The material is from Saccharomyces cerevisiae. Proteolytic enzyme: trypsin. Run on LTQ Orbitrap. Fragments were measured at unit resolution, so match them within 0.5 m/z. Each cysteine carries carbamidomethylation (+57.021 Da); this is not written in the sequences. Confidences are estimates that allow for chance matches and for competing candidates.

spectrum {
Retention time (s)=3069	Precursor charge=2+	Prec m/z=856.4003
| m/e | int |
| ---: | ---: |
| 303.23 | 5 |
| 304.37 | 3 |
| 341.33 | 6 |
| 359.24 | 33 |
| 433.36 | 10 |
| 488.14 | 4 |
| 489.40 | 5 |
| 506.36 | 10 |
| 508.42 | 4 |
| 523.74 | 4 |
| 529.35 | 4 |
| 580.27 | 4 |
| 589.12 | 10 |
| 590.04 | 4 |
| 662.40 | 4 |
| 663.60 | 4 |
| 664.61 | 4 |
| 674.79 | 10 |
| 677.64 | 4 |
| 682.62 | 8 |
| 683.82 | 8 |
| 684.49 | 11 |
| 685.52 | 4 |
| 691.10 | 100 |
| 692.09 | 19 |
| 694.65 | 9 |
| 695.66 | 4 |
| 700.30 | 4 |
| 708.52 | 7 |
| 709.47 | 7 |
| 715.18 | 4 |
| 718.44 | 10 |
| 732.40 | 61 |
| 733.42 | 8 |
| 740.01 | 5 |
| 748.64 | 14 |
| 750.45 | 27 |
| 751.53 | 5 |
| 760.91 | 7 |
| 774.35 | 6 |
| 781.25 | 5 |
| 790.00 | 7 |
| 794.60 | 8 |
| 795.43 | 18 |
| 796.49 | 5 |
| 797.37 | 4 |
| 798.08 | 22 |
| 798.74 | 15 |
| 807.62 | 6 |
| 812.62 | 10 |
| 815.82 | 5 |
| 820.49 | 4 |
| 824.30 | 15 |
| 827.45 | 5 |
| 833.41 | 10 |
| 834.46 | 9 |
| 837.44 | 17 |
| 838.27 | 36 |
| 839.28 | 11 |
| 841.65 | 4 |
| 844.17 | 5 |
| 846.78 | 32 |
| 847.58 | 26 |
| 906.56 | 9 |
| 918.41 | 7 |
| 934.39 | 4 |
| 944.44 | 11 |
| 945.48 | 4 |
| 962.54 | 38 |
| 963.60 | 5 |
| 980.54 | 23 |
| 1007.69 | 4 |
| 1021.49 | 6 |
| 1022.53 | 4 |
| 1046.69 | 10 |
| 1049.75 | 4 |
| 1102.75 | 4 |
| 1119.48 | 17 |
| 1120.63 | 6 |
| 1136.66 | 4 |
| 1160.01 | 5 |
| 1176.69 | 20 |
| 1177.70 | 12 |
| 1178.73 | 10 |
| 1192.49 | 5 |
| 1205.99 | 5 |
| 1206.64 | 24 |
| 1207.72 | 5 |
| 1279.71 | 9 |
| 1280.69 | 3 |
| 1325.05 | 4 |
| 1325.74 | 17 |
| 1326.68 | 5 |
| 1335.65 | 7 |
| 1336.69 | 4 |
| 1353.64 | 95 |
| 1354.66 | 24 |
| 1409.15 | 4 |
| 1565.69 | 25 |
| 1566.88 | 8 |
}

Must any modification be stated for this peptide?
Negative.

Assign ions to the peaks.
359.24 -> y3 +PDK, 506.36 -> y4 +F, 750.45 -> y6 +PF, 980.54 -> y8 +ET, 1279.71 -> y11 +SPD, 433.36 -> b3 +RFE, 732.40 -> b6 +SPD, 962.54 -> b8 +ET, 1206.64 -> b10 +PF, 1353.64 -> b11 +F, 1565.69 -> b13 +PD, 341.33 -> y3-H2O, 944.44 -> b8-H2O, 1335.65 -> b11-H2O, 833.41 -> a7 or y7-H2O, 751.53 -> y6 13C, 1207.72 -> b10 13C, 1280.69 -> y11 13C, 1354.66 -> b11 13C, 1566.88 -> b13 13C

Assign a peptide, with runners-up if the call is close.
RFESPDETPFFPDK (almost certain)